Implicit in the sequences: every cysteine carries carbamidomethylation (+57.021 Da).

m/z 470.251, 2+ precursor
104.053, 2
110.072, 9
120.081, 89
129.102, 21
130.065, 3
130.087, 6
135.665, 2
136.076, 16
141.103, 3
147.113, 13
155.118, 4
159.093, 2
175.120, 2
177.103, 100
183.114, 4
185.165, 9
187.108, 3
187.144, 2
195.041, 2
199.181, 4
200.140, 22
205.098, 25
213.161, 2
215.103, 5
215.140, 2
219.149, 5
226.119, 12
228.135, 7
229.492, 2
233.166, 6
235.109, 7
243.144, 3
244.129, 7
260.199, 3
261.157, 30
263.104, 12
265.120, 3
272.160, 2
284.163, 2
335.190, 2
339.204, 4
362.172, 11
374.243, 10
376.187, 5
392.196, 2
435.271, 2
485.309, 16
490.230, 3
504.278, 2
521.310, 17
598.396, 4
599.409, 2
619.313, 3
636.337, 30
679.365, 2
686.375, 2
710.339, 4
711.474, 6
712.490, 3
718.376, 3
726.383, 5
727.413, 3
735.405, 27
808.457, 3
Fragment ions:
y1 147.113
y2 261.157
y3 374.243
y4 521.310
y5 636.337
y6 735.405
b2 205.098
y1-18 129.102
y1-17 130.087
y2-18 243.144
y2-17 244.129
y4-17 504.278
y5-17 619.313
y6-17 718.376
a2 177.103
internal VD-28 187.108
internal LN-28 200.140
internal VD 215.103
internal LN 228.135
internal DF-28 235.109
internal DF 263.104
internal FVD 362.172
internal DFL 376.187
internal DFLN 490.230
immonium F 120.081
Possible identities: {"GFVDFLNK": "99%"}
Mods: none; Calculated monoisotopic mass: 938.4862 Da; Explained intensity: 74%; Bonds covered: 6 of 7; Measured neutral mass: 938.487 Da; Order not shown by the fragments: G1-F2

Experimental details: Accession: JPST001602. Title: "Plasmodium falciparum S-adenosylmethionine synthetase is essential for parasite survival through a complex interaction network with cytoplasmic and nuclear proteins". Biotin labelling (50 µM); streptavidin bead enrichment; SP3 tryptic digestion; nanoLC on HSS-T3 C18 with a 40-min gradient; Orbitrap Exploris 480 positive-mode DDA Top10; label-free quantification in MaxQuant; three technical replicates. Sample conditions: organism: Plasmodium falciparum; strain: NF54; extract: streptavidin pull-down of biotinylated proteins; method: nanoLC-MS/MS Orbitrap Exploris 480 DDA positive mode. Digested with trypsin. Note that fragmentation was by HCD.